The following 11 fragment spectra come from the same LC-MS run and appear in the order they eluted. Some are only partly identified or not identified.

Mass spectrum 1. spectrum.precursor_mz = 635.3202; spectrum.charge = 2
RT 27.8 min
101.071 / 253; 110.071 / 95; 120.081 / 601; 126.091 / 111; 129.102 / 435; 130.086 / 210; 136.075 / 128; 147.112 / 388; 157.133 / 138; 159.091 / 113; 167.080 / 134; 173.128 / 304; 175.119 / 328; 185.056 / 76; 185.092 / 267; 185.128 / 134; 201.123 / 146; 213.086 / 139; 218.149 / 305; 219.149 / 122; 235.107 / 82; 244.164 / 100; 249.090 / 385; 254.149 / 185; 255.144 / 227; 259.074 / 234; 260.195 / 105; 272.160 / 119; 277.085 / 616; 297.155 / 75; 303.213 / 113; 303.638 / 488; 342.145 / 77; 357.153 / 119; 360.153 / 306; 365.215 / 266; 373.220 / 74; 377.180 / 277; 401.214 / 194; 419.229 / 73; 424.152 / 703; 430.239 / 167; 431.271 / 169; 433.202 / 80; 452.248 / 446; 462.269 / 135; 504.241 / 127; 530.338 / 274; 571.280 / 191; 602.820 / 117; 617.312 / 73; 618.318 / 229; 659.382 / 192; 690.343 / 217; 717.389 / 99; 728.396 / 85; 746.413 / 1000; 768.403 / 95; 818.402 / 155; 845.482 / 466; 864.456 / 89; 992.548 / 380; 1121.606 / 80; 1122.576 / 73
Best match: M(ox)EFVSEVQRK as its M+1 isotope
Confidence: 99%
Bond coverage: 8 of 9
Organism: Homo sapiens
Neutral mass: 1268.626 Da (M+1 peak)
Explained peaks: 147.112 y1, 303.213 y2, 431.271 y3, 530.338 y4, 659.382 y5, 746.413 y6, 845.482 y7, 992.548 y8, 277.085 b2, 424.152 b3, 129.102 y1-H2O, 130.086 y1-NH3, 728.396 y6-H2O, 213.086 b2-CH4SO, 259.074 b2-H2O, 360.153 b3-CH4SO, 249.090 a2, 602.820 precursor-CH4SO++, 101.071 immonium Q, 120.081 immonium F

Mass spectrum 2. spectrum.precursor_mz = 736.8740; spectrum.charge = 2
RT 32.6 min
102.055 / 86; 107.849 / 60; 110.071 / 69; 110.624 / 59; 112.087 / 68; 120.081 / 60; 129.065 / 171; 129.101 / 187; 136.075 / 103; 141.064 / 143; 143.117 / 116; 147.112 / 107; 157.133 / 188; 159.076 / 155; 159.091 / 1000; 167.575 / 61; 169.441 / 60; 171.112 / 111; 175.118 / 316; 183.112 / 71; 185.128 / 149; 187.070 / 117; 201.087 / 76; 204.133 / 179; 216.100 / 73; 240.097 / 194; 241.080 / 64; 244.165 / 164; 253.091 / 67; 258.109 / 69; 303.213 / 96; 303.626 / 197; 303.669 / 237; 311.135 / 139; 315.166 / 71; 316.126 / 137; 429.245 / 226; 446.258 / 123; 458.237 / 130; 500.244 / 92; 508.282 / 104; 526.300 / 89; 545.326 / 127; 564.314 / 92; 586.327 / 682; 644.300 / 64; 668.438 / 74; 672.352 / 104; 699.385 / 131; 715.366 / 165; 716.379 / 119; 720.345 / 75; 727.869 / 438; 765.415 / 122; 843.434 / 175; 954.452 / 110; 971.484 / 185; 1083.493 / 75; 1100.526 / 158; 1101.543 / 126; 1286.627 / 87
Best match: LAWEQQEPGERK as its M+2 isotope
Confidence: 99%
Bond coverage: 8 of 11
Organism: Homo sapiens
Neutral mass: 1471.733 Da (M+2 peak)
Explained peaks: 147.112 y1, 303.213 y2, 586.327 y5, 715.366 y6, 843.434 y7, 971.484 y8, 1100.526 y9, 1286.627 y10, 185.128 b2, 500.244 b4, 129.101 y1-H2O, 954.452 y8-NH3, 1083.493 y9-NH3, 157.133 a2, 102.055 immonium E, 112.087 immonium R-NH3, 159.091 immonium W

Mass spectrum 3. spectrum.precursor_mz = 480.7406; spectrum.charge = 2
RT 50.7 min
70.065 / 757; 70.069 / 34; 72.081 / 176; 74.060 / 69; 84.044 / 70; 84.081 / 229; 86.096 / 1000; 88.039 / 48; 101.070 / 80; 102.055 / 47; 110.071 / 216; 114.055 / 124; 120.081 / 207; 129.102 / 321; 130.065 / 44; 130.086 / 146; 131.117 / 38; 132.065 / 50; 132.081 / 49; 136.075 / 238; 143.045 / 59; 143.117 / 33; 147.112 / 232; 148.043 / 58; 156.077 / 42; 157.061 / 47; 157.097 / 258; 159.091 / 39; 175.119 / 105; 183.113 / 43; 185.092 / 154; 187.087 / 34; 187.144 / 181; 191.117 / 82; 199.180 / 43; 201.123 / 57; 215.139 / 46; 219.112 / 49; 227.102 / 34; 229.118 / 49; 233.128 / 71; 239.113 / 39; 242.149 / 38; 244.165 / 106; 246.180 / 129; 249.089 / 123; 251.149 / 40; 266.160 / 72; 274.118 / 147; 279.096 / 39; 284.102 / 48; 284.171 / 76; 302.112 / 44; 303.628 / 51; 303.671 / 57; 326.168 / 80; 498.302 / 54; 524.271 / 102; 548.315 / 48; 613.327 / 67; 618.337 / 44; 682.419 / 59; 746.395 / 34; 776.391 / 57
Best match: SPYDLTHK
Confidence: 85%
Bond coverage: 5 of 7
Organism: Homo sapiens
Neutral mass: 959.467 Da
Explained peaks: 147.112 y1, 284.171 y2, 498.302 y4, 613.327 y5, 776.391 y6, 185.092 b2, 129.102 y1-H2O, 130.086 y1-NH3, 266.160 y2-H2O, 157.097 a2, 187.144 internal-LT-CO, 201.123 internal-DL-CO, 215.139 internal-LT, 229.118 internal-DL, 239.113 internal-TH, 279.096 internal-YD, 70.065 immonium P, 74.060 immonium T, 84.081 immonium K-NH3, 86.096 immonium L/I, 88.039 immonium D, 110.071 immonium H, 136.075 immonium Y

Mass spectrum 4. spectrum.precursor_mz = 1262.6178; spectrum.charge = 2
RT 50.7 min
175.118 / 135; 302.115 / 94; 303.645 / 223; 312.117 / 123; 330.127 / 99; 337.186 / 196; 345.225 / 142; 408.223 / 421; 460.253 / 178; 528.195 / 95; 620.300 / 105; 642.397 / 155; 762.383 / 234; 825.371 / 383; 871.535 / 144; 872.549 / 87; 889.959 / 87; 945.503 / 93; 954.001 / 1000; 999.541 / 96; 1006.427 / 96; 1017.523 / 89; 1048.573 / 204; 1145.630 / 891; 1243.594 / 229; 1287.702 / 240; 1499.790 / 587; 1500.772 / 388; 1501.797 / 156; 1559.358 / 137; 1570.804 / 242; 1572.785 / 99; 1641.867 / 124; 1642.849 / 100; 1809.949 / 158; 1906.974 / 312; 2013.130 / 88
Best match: EEAASEPPAAAPDAAPPPPDRPIEK as its M+1 isotope
Confidence: 90%
Bond coverage: 10 of 24
Organism: Homo sapiens
Neutral mass: 2523.221 Da (M+1 peak)
Explained peaks: 642.397 y5, 1048.573 y9, 1145.630 y10, 1287.702 y12, 1499.790 y14, 1570.804 y15, 1641.867 y16, 1809.949 y18, 1906.974 y19, 954.001 y19++, 330.127 b3, 945.503 y19-NH3++, 312.117 b3-H2O, 337.186 internal-PPAA, 408.223 internal-PPAAA

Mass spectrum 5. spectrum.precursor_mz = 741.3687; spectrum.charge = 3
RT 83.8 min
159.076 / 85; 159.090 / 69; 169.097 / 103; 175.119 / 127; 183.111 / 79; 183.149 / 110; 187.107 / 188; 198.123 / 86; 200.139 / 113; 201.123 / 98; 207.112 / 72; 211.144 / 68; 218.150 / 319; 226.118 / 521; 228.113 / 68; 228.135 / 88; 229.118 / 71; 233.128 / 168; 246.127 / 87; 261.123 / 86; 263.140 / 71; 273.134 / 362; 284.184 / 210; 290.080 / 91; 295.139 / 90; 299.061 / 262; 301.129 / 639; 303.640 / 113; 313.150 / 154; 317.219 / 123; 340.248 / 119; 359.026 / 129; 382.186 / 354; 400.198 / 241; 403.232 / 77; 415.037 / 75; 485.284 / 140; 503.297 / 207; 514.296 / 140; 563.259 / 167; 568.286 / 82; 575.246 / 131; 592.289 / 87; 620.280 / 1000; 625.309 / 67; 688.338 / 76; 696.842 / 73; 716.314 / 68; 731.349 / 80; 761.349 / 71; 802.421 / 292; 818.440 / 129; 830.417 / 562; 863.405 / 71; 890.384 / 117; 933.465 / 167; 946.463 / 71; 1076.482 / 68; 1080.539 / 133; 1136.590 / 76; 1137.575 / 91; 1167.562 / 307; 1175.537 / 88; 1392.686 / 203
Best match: HYVYGPLPQSFDK(cm)EWVAK
Confidence: 75%
Neutral mass: 2221.084 Da
Explained peaks: 218.150 y2, 317.219 y3, 503.297 y4, 818.440 y6, 933.465 y7, 1080.539 y8, 1167.562 y9, 1392.686 y11, 696.842 y11++, 301.129 b2, 400.198 b3, 563.259 b4, 620.280 b5, 830.417 b7, 200.139 y2-H2O, 201.123 y2-NH3, 485.284 y4-H2O, 382.186 b3-H2O, 273.134 a2, 592.289 a5, 802.421 a7, 183.149 internal-PL-CO, 198.123 internal-PQ-CO, 211.144 internal-PL, 226.118 internal-PQ, 263.140 internal-YV, 295.139 internal-PQS-H2O, 313.150 internal-PQS, 575.246 internal-PQSFD, 761.349 internal-PQSFDK(cm), 159.090 immonium W

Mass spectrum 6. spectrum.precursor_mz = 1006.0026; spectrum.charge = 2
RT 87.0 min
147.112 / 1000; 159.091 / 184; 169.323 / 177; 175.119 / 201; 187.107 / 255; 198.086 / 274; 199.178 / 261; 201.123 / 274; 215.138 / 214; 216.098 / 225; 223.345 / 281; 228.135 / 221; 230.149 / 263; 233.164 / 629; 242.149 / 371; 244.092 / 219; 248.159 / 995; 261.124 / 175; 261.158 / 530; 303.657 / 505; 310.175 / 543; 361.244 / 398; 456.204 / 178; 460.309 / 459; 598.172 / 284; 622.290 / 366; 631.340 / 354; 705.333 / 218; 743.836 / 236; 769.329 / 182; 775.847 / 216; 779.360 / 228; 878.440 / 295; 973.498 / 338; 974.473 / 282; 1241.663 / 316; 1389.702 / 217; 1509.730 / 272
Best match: LQDQHM(ox)FYSGVIDVITK as its M+1 isotope
Confidence: 90%
Bond coverage: 7 of 16
Organism: Homo sapiens
Neutral mass: 2009.991 Da (M+1 peak)
Explained peaks: 147.112 y1, 248.159 y2, 361.244 y3, 460.309 y4, 1241.663 y11, 242.149 b2, 622.290 b5, 769.329 b6, 775.847 b13++, 230.149 y2-H2O, 705.333 b6-CH4SO, 973.498 precursor-CH4SO++

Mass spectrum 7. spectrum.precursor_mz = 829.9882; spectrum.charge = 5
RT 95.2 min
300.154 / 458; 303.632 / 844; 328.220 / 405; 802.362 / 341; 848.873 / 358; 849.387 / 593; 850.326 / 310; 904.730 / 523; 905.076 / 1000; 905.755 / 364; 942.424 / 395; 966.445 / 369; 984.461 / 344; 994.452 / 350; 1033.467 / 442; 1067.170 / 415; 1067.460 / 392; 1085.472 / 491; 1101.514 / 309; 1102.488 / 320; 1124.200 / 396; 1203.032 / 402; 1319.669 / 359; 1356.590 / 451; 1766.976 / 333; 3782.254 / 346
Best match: TLLSETETATSNALSGYHVEDLDEGSC(cam)NGWHFRPPPR as its M+2 isotope
Confidence: 55%
Neutral mass: 4144.905 Da (M+2 peak)
Explained peaks: 1203.032 y20++, 802.362 y20+++, 1356.590 y23++, 904.730 y23+++, 942.424 y24+++, 328.220 b3

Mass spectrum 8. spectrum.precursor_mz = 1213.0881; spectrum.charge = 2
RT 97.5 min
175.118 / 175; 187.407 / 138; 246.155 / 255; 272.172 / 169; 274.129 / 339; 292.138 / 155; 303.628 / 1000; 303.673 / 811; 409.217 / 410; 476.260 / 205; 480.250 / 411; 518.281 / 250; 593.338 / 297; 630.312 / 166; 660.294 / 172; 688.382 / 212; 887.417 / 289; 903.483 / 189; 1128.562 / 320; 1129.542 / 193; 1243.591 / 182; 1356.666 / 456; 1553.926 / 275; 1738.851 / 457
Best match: LEQGEEPWVLDLQGAEGTEAPR as its M+1 isotope
Confidence: 90%
Bond coverage: 8 of 21
Organism: Homo sapiens
Neutral mass: 2424.162 Da (M+1 peak)
Explained peaks: 175.118 y1, 272.172 y2, 630.312 y6, 887.417 y9, 1128.562 y11, 1243.591 y12, 1356.666 y13, 1738.851 y16

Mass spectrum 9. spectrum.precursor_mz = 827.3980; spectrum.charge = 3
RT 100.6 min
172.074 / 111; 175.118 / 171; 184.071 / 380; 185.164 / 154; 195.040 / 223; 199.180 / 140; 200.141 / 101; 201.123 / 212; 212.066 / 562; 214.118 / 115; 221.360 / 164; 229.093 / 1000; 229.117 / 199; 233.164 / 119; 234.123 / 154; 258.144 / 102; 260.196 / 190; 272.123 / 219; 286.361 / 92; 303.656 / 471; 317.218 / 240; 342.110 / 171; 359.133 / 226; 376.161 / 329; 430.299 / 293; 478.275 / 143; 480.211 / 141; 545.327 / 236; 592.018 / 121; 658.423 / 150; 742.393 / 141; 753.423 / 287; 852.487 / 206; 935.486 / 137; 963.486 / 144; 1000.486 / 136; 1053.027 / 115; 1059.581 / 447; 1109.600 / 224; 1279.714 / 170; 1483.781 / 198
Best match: NNFSDTGNFGFGIQEH(cam)IDLGIK
Confidence: 75%
Neutral mass: 2479.172 Da
Explained peaks: 260.196 y2, 317.218 y3, 430.299 y4, 545.327 y5, 658.423 y6, 852.487 y7, 1109.600 y9, 1279.714 y11, 1483.781 y13, 742.393 y13++, 1053.027 y19++, 229.093 b2, 376.161 b3, 1000.486 y18-H2O++, 212.066 b2-NH3, 359.133 b3-NH3, 172.074 internal-GN, 201.123 internal-ID-CO, 229.117 internal-ID

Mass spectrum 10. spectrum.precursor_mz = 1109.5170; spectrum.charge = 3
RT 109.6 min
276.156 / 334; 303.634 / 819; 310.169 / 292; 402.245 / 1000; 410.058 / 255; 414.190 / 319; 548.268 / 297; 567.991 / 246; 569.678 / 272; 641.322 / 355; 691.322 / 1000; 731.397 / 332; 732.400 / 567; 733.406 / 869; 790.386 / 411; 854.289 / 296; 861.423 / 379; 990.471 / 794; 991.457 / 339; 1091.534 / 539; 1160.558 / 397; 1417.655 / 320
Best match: NVLSSLAVYAEDSEPESDGEAGIEAVGSAAEEK as its M+3 isotope
Confidence: 60%
Neutral mass: 3325.529 Da (M+3 peak)
Explained peaks: 276.156 y2, 691.322 y7, 790.386 y8, 861.423 y9, 990.471 y10, 1160.558 y12, 1417.655 y15, 310.169 b3-NH3

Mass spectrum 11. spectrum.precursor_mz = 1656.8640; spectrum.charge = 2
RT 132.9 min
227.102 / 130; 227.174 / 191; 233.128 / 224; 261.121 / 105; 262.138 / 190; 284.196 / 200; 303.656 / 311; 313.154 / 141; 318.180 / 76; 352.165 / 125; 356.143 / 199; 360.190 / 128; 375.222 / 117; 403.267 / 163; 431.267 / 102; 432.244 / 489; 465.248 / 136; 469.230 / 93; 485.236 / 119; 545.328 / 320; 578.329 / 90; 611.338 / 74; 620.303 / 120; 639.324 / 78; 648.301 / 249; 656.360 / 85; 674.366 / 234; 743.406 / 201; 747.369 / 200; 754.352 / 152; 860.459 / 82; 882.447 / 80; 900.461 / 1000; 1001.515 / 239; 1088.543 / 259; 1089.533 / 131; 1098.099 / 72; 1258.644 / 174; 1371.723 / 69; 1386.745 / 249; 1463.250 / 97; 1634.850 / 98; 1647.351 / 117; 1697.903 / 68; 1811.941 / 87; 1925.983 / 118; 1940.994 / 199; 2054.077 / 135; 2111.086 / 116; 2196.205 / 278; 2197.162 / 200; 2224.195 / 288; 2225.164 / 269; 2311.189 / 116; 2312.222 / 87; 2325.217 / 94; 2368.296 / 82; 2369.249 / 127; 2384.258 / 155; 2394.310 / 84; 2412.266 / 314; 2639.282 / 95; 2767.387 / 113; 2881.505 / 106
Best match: EIYPYVIQELRPTLN(-nh3)ELGISTPEELGLDK
Confidence: 35%
Neutral mass: 3311.713 Da
Explained peaks: 262.138 y2, 375.222 y3, 432.244 y4, 545.328 y5, 674.366 y6, 900.461 y8, 1001.515 y9, 1088.543 y10, 1258.644 y12, 1371.723 y13, 1811.941 y17, 2225.164 b19, 2312.222 b20, 2881.505 b25, 656.360 y6-H2O, 882.447 y8-H2O, 485.236 b4-H2O, 648.301 b5-H2O, 747.369 b6-H2O, 860.459 b7-H2O, 1386.745 b11-H2O, 1697.903 b14-H2O, 227.102 internal-PE, 233.128 internal-YP-CO, 261.121 internal-YP, 284.196 internal-LGI, 356.143 internal-PEE, 360.190 internal-PYV, 469.230 internal-PEEL

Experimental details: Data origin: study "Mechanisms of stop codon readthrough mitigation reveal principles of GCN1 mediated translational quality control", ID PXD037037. Species in the dataset: Caenorhabditis elegans and Homo sapiens. Proteins were digested with trypsin. MS/MS on Q Exactive HF, fragmentation by HCD.